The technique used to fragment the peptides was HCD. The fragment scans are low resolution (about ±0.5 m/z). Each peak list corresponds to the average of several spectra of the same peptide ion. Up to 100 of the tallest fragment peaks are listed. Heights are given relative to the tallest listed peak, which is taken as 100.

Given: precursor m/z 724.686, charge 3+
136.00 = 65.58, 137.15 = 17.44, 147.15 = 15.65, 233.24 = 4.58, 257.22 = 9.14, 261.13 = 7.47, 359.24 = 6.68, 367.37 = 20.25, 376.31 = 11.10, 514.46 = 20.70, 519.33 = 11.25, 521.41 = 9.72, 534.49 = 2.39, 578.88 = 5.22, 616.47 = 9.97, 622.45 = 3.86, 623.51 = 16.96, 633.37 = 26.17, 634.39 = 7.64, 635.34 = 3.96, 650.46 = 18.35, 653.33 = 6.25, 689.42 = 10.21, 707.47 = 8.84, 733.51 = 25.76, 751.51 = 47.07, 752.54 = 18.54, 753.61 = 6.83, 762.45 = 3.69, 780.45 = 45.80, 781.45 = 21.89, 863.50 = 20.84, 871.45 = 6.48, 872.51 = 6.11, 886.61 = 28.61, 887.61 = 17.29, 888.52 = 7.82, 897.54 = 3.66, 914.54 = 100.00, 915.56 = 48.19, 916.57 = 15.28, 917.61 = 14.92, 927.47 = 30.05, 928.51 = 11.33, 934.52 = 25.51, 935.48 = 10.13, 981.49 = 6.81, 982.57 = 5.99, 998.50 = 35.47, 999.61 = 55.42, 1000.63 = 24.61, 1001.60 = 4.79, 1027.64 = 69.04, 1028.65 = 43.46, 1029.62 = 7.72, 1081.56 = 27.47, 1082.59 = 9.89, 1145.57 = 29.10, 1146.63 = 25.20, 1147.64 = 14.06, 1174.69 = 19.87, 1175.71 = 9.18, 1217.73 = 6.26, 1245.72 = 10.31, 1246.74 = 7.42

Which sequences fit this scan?
RPGPIETYIFAM(ox)FNEDQK (99%)

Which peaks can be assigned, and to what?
{"136.00": "immonium Y", "147.15": "y1+", "257.22": "y2-H2O+", "376.31": "b7++", "514.46": "b9++", "519.33": "y4+", "521.41": "b5+", "578.88": "b10-H2O++", "622.45": "a6+", "623.51": "b11++", "633.37": "y5+", "634.39": "y5+ isotope", "650.46": "b6+", "733.51": "b7-H2O+", "751.51": "b7+", "752.54": "b7+ isotope", "780.45": "y6+", "781.45": "y6+ isotope", "897.54": "b8-NH3+", "914.54": "b8+", "915.56": "b8+ isotope", "927.47": "y7+", "928.51": "y7+ isotope", "981.49": "y8-NH3+", "998.50": "y8+", "999.61": "y17-H2O++ or a9+", "1027.64": "b9+", "1028.65": "b9+ isotope", "1145.57": "y9+", "1146.63": "y9+ isotope", "1174.69": "b10+", "1175.71": "b10+ isotope", "1245.72": "b11+", "1246.74": "b11+ isotope"}

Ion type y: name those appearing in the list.
y1, y4, y5, y6, y7, y8 and y9.

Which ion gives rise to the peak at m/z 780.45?
The peak at m/z 780.45 is the ion y6+, which here means the last 6 residues (FNEDQK), charge 1+.

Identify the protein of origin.
Glucan endo-1,3-beta-glucosidase, acidic isoform (P49237), residues 293 to 310.